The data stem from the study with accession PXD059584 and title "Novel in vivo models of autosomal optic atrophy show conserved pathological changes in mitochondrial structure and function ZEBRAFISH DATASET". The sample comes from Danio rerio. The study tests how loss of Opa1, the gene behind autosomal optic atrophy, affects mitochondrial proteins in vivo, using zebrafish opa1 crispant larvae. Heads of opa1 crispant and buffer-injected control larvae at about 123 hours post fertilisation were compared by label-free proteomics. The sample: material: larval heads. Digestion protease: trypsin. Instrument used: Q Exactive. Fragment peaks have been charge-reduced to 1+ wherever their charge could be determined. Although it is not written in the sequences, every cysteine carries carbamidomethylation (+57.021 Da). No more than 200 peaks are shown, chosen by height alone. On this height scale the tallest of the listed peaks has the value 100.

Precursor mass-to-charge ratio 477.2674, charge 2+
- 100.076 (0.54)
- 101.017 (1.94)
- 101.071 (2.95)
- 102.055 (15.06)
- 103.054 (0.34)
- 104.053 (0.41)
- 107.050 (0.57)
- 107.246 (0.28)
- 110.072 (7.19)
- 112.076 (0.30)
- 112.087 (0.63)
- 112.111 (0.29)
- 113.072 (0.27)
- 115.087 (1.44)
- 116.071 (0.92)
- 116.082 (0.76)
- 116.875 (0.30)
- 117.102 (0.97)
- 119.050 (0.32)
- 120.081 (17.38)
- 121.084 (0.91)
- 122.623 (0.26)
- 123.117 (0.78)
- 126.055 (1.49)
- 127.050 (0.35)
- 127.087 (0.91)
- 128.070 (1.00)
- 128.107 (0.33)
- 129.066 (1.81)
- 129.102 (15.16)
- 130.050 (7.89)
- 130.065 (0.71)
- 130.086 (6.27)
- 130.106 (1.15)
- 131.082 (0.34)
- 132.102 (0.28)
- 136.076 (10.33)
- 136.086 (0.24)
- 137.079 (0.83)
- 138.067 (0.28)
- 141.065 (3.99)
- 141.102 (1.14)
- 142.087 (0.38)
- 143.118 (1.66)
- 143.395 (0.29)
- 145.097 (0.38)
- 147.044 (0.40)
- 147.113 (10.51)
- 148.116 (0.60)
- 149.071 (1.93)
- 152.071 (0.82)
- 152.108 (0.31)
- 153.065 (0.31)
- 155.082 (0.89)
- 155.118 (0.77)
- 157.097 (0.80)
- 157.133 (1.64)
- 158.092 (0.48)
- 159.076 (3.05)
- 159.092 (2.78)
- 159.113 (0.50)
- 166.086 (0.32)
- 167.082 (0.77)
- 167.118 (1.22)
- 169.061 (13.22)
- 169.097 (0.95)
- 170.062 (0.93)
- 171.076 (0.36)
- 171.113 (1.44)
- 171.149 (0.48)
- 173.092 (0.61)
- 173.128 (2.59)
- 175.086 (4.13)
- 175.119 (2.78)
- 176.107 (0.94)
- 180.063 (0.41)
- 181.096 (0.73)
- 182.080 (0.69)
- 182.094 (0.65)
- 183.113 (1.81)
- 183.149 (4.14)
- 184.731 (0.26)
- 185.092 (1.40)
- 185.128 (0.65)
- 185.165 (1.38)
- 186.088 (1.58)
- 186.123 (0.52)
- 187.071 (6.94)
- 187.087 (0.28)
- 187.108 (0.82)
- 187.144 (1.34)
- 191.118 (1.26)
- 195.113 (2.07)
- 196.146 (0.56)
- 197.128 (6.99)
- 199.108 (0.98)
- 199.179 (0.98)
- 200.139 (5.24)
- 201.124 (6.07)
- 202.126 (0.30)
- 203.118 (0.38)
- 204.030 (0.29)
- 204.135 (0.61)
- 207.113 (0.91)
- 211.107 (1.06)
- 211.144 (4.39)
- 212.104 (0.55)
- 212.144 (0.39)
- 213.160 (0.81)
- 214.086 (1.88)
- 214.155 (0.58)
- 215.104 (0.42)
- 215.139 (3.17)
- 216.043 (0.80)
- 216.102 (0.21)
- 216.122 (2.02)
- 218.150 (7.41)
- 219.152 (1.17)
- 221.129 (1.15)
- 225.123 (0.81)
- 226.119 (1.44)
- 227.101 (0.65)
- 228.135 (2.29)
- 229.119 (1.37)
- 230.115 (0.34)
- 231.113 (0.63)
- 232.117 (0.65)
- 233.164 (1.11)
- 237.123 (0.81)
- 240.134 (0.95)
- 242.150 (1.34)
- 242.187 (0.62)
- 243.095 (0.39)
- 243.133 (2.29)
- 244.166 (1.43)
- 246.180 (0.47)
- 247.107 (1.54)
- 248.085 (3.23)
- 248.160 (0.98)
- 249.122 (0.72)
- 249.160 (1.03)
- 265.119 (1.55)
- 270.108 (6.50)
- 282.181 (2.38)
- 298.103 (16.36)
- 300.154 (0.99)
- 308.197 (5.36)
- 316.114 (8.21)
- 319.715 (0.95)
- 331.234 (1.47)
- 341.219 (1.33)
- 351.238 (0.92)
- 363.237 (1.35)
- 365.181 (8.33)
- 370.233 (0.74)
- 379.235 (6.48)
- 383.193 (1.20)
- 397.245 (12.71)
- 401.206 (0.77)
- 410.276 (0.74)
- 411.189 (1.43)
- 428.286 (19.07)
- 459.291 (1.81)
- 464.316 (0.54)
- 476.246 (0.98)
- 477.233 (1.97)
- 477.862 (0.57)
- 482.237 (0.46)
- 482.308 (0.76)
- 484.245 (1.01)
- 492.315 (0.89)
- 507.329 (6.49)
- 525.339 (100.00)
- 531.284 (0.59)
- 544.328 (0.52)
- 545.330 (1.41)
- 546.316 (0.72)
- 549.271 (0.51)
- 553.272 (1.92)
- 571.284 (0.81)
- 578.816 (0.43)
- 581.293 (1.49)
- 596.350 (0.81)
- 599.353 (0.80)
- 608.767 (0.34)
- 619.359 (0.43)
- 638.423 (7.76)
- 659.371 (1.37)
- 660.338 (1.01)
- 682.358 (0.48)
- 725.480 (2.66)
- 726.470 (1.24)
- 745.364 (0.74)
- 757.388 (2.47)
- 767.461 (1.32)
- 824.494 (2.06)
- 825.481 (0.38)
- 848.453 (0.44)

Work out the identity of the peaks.
y1 +K (147.113), y2 +A (218.150), y3 +L (331.234), y4 +P (428.286), y5 +P (525.339), y6 +L (638.423), y6^2 (319.715), y7 +E (767.461), y8 +G (824.494), b2 +EG (187.071), b3 +E (316.114), y1-H2O (129.102), y1-NH3 (130.086), y2-H2O (200.139), y2-NH3 (201.124), y4-H2O (410.276), b2-H2O (169.061), b3-H2O (298.103), b4-H2O (411.189), a1 (102.055), a2 (159.076), internal-LA-CO (157.133), internal-PP-CO (167.118), internal-LP-CO (183.149), internal-LA (185.128), internal-PP (195.113), internal-LP (211.144), internal-EL-CO (215.139), internal-EL-H2O (225.123), internal-EL (243.133), internal-PLA (282.181), internal-GEL (300.154), internal-LPP (308.197), internal-PPLA (379.235), y1 13C (148.116), b2-H2O 13C (170.062), y2-NH3 13C (202.126), y2 13C (219.152)

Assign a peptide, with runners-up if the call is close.
EGELPPLAK
ID confidence: 99%

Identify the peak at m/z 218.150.
m/z 218.150 is due to y2, that is, the last 2 residues (AK), charge 1+.

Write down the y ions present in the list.
y1, y2, y3, y4, y5, y6, y7 and y8.